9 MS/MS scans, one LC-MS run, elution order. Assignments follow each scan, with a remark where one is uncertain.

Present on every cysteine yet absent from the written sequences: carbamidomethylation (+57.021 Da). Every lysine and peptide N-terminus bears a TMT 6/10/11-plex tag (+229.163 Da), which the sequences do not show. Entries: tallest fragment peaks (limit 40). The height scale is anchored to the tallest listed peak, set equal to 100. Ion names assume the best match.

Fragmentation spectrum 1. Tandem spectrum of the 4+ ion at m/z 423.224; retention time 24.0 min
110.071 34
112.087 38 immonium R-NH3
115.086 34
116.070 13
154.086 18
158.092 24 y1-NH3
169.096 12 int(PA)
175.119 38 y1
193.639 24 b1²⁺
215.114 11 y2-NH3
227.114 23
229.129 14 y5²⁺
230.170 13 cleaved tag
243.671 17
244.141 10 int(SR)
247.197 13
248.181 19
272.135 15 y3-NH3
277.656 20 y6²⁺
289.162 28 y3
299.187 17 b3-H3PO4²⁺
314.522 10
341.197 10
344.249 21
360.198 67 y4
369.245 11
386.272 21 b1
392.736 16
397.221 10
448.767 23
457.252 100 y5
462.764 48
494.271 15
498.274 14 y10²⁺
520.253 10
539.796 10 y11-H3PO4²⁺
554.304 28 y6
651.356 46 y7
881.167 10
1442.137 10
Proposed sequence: RQT[Phospho]TSRPPPAGGR
Conf.: strong
Theoretical neutral mass: 1688.8675 Da; Residues the ladder does not order: Q2-T3, T4-R6

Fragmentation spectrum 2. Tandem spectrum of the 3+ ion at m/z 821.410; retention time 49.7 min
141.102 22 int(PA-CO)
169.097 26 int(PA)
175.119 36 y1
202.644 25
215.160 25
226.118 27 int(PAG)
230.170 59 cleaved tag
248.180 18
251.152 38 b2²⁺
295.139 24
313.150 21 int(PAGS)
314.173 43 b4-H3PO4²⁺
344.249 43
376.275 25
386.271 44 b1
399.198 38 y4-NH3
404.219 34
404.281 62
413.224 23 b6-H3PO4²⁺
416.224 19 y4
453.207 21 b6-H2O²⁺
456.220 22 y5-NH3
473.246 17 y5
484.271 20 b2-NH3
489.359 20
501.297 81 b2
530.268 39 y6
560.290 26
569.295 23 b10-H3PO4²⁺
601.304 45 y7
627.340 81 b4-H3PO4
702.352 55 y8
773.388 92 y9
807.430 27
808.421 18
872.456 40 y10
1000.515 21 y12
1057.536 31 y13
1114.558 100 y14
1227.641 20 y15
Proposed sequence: RN[Deamidated]GS[Phospho]PTPAGSLGGGAVATAGGPGSR
Conf.: strong
Theoretical neutral mass: 2461.1914 Da; Residues the ladder does not order: G3-S10, G14-A15, P22-S24

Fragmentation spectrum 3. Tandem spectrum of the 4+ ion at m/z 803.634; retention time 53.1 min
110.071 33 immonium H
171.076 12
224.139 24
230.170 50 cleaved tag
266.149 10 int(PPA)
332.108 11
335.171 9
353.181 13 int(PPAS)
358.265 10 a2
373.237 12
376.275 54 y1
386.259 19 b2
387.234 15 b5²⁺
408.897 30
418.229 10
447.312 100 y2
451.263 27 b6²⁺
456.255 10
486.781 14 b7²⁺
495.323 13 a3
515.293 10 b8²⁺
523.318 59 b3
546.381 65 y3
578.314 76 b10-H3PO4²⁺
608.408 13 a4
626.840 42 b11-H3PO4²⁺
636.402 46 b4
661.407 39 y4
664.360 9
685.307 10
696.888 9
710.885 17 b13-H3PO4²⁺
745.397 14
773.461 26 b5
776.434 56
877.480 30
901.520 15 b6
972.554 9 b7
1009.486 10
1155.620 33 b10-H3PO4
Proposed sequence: GVHIHQAGGS[Phospho]PPASS[Phospho]TSSSSLTNDVAK at M+1
Conf.: very weak
Could also be: GVHIHQAGGS[Phospho]PPAS[Phospho]STSSSSLTNDVAK at M+1, very weak; GVHIHQAGGS[Phospho]PPASSTSSSSLT[Phospho]NDVAK at M+1, very weak; GVHIHQAGGS[Phospho]PPASSTS[Phospho]SSSLTNDVAK at M+1, very weak

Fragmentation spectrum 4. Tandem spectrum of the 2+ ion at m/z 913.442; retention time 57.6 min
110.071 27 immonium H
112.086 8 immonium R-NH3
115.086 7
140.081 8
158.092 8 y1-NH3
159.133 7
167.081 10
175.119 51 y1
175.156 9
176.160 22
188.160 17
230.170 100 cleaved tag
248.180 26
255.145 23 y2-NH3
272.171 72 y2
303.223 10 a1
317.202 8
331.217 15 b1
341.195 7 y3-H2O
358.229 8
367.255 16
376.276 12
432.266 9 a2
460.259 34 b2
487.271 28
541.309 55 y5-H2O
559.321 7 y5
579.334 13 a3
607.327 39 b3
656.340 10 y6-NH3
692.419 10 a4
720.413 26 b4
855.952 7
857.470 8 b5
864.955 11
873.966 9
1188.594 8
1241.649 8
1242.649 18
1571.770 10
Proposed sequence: TEFLHS[Phospho]QNSLSPR at M+1
Conf.: weak
Could also be: TEFLHSQNSLS[Phospho]PR at M+1, very weak; TEFLHSQN[Deamidated]S[Phospho]LSPR, very weak

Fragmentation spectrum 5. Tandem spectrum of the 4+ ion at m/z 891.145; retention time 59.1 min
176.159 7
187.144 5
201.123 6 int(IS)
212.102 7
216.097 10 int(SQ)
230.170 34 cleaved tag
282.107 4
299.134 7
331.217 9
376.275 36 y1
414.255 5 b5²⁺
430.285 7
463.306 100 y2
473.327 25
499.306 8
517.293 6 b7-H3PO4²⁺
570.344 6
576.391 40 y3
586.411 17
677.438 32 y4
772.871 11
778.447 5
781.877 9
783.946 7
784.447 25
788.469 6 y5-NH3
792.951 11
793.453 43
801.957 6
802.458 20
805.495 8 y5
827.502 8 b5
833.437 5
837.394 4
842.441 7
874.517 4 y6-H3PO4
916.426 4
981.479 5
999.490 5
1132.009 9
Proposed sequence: RGLRDS[Phospho]HSS[Phospho]EEDEASSQTDLS[Phospho]QTISK
Conf.: very weak
Could also be: RGLRDS[Phospho]HSSEEDEAS[Phospho]SQTDLS[Phospho]QTISK, very weak; RGLRDS[Phospho]HSSEEDEASS[Phospho]QTDLS[Phospho]QTISK, very weak; RGLRDS[Phospho]HS[Phospho]SEEDEASSQTDLS[Phospho]QTISK, very weak

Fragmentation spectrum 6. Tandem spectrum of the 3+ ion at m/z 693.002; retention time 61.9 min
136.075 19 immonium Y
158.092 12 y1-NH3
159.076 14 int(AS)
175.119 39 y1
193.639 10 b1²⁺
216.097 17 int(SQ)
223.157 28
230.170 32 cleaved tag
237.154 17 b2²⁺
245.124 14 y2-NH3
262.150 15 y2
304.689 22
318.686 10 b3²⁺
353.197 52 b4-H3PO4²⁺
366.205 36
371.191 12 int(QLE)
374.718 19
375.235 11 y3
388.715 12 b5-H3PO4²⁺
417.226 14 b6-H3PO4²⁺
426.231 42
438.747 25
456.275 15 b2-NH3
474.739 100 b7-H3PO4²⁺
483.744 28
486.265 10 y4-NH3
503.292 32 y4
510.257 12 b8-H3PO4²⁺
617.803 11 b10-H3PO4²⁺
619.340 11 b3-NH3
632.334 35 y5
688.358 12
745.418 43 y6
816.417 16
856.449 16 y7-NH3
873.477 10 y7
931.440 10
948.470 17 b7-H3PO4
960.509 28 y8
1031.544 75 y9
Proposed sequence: RSYS[Phospho]AGN[Deamidated]ASQLEQLSR
Conf.: strong
Theoretical neutral mass: 2075.9840 Da; Residues the ladder does not order: S4-N7

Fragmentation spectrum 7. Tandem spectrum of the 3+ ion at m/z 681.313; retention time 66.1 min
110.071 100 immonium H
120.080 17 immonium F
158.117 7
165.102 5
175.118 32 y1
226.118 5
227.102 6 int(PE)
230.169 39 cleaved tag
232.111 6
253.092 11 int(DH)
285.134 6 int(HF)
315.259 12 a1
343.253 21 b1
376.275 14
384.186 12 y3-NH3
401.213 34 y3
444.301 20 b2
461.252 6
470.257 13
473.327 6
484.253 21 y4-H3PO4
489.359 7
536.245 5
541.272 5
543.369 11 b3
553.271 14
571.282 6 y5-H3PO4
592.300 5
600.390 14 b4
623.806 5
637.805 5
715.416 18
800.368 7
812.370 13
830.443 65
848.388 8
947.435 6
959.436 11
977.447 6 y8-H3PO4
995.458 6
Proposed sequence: ITVGNDHFCVST[Phospho]PER at M+1
Conf.: weak

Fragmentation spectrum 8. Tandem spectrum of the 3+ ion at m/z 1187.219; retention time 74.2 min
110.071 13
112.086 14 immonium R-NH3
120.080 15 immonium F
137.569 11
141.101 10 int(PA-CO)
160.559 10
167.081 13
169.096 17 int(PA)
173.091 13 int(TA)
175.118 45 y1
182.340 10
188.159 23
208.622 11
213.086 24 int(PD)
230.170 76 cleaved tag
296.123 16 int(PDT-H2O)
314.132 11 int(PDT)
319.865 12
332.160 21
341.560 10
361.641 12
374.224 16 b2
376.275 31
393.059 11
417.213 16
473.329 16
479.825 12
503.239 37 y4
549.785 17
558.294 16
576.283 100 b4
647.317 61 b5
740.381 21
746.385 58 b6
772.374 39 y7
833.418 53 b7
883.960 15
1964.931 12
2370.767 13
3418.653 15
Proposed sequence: GSSDAVSPDTFTAEVSSDAVPDVRS[Phospho]PATPACR at M+1
Conf.: moderate
Could also be: GSSDAVSPDT[Phospho]FTAEVSSDAVPDVRSPATPACR at M+1, very weak

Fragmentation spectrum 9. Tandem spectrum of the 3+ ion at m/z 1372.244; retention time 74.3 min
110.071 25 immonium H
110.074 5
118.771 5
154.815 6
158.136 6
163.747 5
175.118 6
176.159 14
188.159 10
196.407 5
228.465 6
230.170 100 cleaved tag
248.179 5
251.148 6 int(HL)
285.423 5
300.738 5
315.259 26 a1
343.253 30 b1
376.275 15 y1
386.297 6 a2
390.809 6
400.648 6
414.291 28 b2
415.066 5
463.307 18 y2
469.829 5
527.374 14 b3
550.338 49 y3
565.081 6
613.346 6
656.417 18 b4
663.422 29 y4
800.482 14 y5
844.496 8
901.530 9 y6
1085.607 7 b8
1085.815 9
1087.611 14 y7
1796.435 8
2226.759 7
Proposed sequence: IALESEGRPEEQM[Oxidation]ES[Phospho]DNCS[Phospho]GGDDDWTHLSSK at M+1
Conf.: moderate
Could also be: IALES[Phospho]EGRPEEQM[Oxidation]ESDNCS[Phospho]GGDDDWTHLSSK at M+1, very weak; IALES[Phospho]EGRPEEQM[Oxidation]ES[Phospho]DNCSGGDDDWTHLSSK at M+1, very weak; IALESEGRPEEQM[Oxidation]ES[Phospho]DN[Deamidated]CS[Phospho]GGDDDWTHLSSK, very weak

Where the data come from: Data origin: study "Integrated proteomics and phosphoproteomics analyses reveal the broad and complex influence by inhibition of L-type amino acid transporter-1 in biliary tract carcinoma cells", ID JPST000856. Species: Homo sapiens. Proteins were digested with trypsin. Note that the instrument was Q Exactive.